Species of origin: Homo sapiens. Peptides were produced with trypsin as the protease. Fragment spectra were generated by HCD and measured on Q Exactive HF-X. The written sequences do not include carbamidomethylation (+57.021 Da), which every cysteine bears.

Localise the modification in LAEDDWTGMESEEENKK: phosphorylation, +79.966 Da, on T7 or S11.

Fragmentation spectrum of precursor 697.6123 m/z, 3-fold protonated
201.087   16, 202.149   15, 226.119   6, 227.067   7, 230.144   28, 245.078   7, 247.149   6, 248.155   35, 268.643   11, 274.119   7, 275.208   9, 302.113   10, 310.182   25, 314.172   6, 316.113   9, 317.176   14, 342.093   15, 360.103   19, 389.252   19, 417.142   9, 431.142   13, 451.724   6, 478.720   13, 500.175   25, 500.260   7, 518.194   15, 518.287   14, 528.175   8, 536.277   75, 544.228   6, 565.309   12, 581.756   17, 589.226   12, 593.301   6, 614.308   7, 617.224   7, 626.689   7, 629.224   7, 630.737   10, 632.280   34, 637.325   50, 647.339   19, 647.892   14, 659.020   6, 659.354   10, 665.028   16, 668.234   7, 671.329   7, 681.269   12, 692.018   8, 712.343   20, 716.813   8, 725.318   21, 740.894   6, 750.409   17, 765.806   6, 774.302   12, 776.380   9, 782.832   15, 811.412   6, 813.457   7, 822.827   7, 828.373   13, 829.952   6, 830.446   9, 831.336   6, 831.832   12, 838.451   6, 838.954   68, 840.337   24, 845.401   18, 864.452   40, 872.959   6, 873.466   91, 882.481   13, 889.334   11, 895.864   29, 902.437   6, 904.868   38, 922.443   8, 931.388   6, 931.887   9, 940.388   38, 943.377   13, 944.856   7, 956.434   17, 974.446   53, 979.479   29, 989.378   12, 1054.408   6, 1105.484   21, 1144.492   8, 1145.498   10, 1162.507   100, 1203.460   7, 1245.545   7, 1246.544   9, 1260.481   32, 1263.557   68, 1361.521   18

site: S11 | peptide: LAEDDWTGMES[Phospho]EEENKK. Compatible with y10++ at 630.737, y7+ at 943.377 and y10+ at 1260.481: S11. Not compatible: T7.

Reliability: 99%
Identified fragments: y2+ (275.208), y3+ (389.252), y4+ (518.287), y5+ (647.339), y6+ (776.380), y7+ (943.377), y9+ (1203.460), y10+ (1260.481), y10++ (630.737), y11+ (1361.521), y11++ (681.269), y12++ (774.302), y13++ (831.832), y14++ (889.334), y16++ (989.378), b3+ (314.172), b5+ (544.228), y7-H3PO4+ (845.401), y8-H3PO4+ (974.446), y8-H2O+ (1054.408), y9-H3PO4+ (1105.484), y10-H3PO4+ (1162.507), y10-H3PO4++ (581.756), y11-H3PO4+ (1263.557), y11-H3PO4++ (632.280), y12-H3PO4++ (725.318), y12-NH3++ (765.806), y13-H3PO4++ (782.832), y13-H2O++ (822.827), y14-H3PO4++ (840.337), y15-H3PO4++ (904.868), y15-H2O++ (944.856), y16-H3PO4++ (940.388), internal AE (201.087), internal ED-H2O (227.067), internal ED (245.078), internal DW-CO (274.119), internal DW (302.113), internal AED (316.113), internal EDD-H2O (342.093), internal EDD (360.103), internal DDW (417.142), internal AEDD (431.142)